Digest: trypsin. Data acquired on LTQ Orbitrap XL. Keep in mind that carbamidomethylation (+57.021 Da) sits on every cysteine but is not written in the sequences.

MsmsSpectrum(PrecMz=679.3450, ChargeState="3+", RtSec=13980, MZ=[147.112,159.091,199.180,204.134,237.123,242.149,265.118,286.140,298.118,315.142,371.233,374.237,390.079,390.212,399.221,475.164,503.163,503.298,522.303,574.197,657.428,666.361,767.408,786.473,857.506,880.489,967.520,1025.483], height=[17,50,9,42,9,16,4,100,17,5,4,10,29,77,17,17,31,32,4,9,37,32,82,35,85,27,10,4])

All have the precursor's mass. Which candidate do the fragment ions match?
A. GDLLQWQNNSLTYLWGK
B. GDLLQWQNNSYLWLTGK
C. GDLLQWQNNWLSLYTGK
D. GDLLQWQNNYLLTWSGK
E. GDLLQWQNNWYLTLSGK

It is A, GDLLQWQNNSLTYLWGK.

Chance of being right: 99%
Annotation:
147.112,y1
159.091,Imm-W
204.134,y2
237.123,int. TY-CO
242.149,int. LQ
265.118,int. TY
286.140,b3
315.142,int. QW
390.212,y3
399.221,b4
503.298,y4
666.361,y5
767.408,y6
880.489,y7
967.520,y8